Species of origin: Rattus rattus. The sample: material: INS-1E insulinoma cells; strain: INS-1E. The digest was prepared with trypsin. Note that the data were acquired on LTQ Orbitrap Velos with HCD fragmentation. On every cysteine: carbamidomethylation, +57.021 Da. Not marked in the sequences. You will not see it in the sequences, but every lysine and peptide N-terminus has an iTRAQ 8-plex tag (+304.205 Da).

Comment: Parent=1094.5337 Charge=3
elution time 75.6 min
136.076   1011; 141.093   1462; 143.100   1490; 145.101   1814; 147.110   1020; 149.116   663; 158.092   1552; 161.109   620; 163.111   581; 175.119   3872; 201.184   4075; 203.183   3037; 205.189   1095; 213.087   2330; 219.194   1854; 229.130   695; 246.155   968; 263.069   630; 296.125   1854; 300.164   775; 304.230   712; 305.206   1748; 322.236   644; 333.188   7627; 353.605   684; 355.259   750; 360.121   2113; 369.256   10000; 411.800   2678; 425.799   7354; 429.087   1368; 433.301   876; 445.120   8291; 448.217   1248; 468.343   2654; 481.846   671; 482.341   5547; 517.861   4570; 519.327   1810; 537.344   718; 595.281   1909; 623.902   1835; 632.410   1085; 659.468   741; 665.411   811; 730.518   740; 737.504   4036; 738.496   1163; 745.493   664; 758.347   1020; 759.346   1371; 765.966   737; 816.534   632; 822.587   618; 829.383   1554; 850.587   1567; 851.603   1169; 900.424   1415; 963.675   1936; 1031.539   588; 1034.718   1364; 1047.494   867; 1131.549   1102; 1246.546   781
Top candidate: KLLAPDM(+15.99)FTESDDM(+15.99)FAAYFDSAR
Assignment confidence: confident
Formula: C132[13C]14H221N33[15N]2O46S2 | Bonds covered: 14 of 22 | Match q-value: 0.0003 | Residues whose order the peaks leave open: P5-D6, M7-M14
Peak assignments: 175.119 (y1 +R), 246.155 (y2 +A), 333.188 (y3 +S), 448.217 (y4 +D), 595.281 (y5 +F), 758.347 (y6 +Y), 829.383 (y7 +A), 900.424 (y8 +A), 1047.494 (y9 +F), 737.504 (b1 +K), 369.256 (b1^2), 850.587 (b2 +L), 425.799 (b2^2), 963.675 (b3 +L), 482.341 (b3^2), 1034.718 (b4 +A), 517.861 (b4^2), 623.902 (b6^2 +PD), 158.092 (y1-17), 229.130 (y2-17), 822.587 (a2), 213.087 (internal PD), 263.069 (internal DM(+15.99)), 360.121 (internal PDM(+15.99)), 136.076 (Y immonium), 738.496 (b1 iso1), 851.603 (b2 iso1)